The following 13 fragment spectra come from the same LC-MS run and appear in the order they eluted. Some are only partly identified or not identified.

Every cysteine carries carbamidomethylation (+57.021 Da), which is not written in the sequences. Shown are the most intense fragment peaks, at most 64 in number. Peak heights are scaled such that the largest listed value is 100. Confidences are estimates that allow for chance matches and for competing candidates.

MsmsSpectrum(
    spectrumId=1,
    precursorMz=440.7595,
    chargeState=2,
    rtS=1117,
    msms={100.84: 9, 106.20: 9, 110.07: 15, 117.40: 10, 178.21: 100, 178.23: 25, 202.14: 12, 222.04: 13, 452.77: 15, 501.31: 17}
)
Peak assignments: [(110.07, "Imm-H"), (501.31, "y5")]
Likeliest peptide: K[+114.0429]HVGGIR
Match confidence: 55%

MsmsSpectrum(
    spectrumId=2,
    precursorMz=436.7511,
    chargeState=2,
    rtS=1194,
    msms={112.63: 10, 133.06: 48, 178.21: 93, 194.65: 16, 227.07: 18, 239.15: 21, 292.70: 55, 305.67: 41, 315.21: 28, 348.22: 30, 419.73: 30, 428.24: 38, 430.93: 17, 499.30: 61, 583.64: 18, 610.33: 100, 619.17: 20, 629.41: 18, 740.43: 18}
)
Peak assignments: nothing assigned
Likeliest peptide: none found

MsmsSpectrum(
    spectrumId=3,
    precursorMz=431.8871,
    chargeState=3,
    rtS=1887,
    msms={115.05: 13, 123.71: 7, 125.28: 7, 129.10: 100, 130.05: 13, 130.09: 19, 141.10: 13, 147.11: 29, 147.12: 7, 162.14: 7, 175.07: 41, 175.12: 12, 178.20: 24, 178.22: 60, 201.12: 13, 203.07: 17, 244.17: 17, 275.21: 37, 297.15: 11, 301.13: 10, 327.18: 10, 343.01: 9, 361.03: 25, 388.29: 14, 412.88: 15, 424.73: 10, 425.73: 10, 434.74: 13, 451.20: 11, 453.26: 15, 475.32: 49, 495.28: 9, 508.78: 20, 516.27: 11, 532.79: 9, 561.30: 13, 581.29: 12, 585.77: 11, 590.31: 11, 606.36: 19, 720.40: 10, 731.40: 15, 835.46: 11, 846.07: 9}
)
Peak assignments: [(129.10, "y1-H2O"), (130.09, "y1-NH3"), (147.11, "y1"), (175.07, "a2"), (203.07, "b2"), (275.21, "y2"), (388.29, "y3"), (475.32, "y4"), (581.29, "y9-NH3^2+"), (606.36, "y5"), (720.40, "y6")]
Likeliest peptide: DSEK[+114.0429]NMSIKK
Match confidence: 99%

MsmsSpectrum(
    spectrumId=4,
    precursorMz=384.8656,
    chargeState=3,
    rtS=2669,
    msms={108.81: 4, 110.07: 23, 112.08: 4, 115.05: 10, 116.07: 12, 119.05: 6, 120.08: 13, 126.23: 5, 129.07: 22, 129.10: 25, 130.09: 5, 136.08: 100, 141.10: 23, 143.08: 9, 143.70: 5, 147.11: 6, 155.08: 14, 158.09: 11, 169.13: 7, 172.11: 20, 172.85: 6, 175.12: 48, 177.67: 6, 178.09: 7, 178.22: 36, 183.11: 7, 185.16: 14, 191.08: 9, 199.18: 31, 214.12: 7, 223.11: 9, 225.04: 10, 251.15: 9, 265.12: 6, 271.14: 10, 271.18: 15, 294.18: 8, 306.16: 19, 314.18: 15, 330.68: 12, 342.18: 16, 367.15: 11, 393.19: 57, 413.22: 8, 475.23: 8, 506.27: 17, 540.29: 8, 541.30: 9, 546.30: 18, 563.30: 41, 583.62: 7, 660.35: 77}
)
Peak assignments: [(136.08, "Imm-Y"), (155.08, "internal-PG"), (158.09, "y1-NH3"), (175.12, "y1"), (223.11, "a2"), (306.16, "y2"), (330.68, "y6^2+"), (393.19, "y3"), (475.23, "b3-H2O"), (506.27, "y4"), (563.30, "y5"), (660.35, "y6")]
Likeliest peptide: YSK[+114.0429]PGLSMR
Match confidence: 98%

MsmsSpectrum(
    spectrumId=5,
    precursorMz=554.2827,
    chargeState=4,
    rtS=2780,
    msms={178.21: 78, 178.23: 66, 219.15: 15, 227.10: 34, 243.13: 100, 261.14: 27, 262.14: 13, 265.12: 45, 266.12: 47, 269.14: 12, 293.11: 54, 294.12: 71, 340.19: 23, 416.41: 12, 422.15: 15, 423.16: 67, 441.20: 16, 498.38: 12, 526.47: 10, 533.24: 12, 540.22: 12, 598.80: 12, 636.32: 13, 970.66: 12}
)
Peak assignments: nothing assigned
Likeliest peptide: none found

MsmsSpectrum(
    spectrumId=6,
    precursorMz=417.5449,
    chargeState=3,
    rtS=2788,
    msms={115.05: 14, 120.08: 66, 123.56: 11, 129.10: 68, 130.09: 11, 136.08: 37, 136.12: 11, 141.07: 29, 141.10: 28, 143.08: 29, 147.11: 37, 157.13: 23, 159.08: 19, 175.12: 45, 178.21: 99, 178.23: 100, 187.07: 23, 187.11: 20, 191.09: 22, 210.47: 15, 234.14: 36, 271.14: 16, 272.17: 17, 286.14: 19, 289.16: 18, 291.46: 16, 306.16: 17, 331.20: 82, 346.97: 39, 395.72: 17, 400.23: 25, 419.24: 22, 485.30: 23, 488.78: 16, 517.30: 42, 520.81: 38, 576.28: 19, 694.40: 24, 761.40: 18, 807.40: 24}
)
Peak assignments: [(120.08, "Imm-F"), (129.10, "y1-H2O"), (130.09, "y1-NH3"), (147.11, "y1"), (159.08, "a2"), (187.07, "b2"), (234.14, "y2"), (286.14, "b3"), (331.20, "y3"), (576.28, "y5")]
Likeliest peptide: ADVFK[+114.0429]NMPSK
Match confidence: 90%

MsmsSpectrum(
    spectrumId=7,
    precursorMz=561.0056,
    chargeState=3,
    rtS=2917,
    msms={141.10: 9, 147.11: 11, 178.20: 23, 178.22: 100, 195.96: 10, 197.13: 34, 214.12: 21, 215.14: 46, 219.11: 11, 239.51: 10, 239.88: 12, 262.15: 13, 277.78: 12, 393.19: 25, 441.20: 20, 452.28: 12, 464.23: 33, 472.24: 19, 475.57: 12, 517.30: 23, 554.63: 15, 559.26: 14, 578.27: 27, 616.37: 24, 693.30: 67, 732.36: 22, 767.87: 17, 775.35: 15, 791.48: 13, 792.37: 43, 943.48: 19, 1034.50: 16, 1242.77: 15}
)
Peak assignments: [(147.11, "y1"), (214.12, "b2"), (517.30, "y5"), (616.37, "y6"), (791.48, "y14^2+")]
Likeliest peptide: VNVKPSVVK[+114.0429]VVSSPK
Match confidence: 60%
Other contenders: VNVK[+114.0429]PSVVKVVSSPK, probability 5%

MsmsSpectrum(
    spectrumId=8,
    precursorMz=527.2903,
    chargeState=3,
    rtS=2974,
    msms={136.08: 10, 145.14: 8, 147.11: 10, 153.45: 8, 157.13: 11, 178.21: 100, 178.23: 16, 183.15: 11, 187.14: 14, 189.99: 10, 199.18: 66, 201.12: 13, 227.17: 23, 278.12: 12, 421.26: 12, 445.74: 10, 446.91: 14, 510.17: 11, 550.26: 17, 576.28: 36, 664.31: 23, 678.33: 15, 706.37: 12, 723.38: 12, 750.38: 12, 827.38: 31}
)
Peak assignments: nothing assigned
Likeliest peptide: unknown

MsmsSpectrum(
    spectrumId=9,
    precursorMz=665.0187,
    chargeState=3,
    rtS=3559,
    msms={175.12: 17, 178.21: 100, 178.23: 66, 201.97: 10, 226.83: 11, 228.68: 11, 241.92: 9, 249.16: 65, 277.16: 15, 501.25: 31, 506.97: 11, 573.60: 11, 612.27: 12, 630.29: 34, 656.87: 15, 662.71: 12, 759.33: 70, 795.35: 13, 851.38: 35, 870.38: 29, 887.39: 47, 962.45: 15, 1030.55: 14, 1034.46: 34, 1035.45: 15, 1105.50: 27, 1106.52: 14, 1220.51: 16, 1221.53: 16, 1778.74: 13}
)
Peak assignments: nothing assigned
Likeliest peptide: no peptide assigned

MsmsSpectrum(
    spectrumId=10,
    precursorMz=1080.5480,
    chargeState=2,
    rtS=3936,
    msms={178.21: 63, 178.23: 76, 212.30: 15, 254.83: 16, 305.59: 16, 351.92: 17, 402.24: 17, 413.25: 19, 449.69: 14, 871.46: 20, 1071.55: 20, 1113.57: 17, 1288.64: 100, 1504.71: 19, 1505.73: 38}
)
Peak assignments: nothing assigned
Likeliest peptide: no confident match

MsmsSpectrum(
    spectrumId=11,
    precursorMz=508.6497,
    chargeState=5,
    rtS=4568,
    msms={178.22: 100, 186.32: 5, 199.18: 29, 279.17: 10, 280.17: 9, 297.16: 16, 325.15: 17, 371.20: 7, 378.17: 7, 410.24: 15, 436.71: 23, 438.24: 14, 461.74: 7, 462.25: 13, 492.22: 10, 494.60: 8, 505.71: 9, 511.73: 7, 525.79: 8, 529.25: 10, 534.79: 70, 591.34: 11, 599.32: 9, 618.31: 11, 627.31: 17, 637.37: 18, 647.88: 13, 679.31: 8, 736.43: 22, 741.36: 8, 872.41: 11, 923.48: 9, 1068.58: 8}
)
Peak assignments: nothing assigned
Likeliest peptide: no peptide assigned

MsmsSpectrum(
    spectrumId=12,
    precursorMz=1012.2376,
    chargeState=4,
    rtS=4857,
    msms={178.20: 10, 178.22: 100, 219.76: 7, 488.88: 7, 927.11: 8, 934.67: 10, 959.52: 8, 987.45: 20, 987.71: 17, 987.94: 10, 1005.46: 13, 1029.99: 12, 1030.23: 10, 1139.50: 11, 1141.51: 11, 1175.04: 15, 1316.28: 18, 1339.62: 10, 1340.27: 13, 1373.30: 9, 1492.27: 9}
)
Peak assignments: nothing assigned
Likeliest peptide: none found

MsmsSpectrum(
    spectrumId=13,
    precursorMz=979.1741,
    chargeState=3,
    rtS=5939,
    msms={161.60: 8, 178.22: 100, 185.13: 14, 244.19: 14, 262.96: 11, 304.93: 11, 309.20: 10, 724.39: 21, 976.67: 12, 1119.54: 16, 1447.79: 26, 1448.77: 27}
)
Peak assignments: [(185.13, "b2"), (724.39, "y11^2+"), (1447.79, "y11")]
Likeliest peptide: AIVWQLLCSAQSMPIK[+114.0429]DQYSELLK
Match confidence: 40%
Other contenders: AIVWQLLCSAQSMPIKDQYSELLK[+114.0429], probability 20%

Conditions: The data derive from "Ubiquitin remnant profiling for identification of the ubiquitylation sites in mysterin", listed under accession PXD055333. Sample origin: Homo sapiens. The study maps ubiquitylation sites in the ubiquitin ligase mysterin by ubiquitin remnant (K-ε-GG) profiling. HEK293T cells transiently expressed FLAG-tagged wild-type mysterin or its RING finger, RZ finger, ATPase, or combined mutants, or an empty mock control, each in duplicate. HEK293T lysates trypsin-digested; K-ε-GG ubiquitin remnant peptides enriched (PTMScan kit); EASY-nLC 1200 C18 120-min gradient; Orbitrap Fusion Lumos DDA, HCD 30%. Sample details: strain: HEK293T; material: cells; genotype: mysterin RING finger mutant (H4014N) overexpression; extract: K-ε-GG ubiquitin remnant peptide enrichment. The digestion used trypsin. Tandem mass spectra were obtained on Orbitrap Fusion Lumos by means of HCD fragmentation.